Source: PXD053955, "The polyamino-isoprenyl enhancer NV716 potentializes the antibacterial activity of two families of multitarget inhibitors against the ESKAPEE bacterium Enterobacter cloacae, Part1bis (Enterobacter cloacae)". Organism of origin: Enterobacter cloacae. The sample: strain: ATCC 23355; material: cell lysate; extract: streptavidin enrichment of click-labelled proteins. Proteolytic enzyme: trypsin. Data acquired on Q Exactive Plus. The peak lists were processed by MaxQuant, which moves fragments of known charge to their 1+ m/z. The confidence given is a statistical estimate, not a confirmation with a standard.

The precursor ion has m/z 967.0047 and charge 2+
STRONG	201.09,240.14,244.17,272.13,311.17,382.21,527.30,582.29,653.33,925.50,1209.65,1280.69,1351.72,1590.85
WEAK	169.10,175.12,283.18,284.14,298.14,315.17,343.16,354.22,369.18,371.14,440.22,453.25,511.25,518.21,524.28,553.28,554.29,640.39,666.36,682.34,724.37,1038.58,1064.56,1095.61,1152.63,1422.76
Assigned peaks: y2+ +PK at 244.17, y4+ +PW at 527.30, y5+ +L at 640.39, y8+ +PGM at 925.50, y9+ +I at 1038.58, y10+ +G at 1095.61, y11+ +G at 1152.63, y12+ +G at 1209.65, y13+ +A at 1280.69, y14+ +A at 1351.72, y15+ +A at 1422.76, y17+ +PA at 1590.85, b2+ +AE at 201.09, b3+ +A at 272.13, b4+ +A at 343.16, b5+ +P at 440.22, b6+ +A at 511.25, b7+ +A at 582.29, b8+ +A at 653.33, b9+ +A at 724.37, a4+ at 315.17, a7+ at 554.29, internal AP at 169.10, internal AAP at 240.14, internal PW at 284.14, internal AAPA at 311.17, internal EAAP at 369.18, internal PAAAA at 382.21, internal PGMLPW at 682.34
Hits:
#1 AEAAPAAAAGGGIPGMLPWPK (high)
Mods: none
Calculated mass: 1931.9928 Da
Precursor error: +1.1 ppm
Cleavages seen: 15 of 20
Residues the ladder does not order: A1-E2, P14-M16, P18-W19, P20-K21